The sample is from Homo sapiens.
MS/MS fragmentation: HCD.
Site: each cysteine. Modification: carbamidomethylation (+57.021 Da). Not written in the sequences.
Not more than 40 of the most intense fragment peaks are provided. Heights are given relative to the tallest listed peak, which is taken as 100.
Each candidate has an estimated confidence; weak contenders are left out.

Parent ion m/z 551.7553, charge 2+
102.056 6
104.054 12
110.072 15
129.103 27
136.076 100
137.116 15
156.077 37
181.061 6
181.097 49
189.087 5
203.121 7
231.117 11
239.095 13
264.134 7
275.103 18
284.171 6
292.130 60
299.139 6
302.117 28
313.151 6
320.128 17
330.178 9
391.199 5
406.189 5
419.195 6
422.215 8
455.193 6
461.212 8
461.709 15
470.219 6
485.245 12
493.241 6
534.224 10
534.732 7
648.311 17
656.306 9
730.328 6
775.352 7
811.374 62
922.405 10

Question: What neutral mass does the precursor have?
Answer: 1101.496 Da. Working: subtract the proton mass 1.00728 from the m/z, then multiply by 2.

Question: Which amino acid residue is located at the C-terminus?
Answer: Histidine, H.

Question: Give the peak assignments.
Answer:
mz,ion
136.076,immonium Y
811.374,y6
292.130,b2
156.077,y1
275.103,b2-NH3
648.311,y5
110.072,immonium H
461.709,y7-NH3++
485.245,y4
922.405,y7-NH3
330.178,internal SNK
461.212,y7-H2O++
264.134,a2
493.241,internal YSNK
284.171,y2
470.219,y7++
455.193,b3
406.189,y6++

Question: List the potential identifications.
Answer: YQYYSNKH, 0.99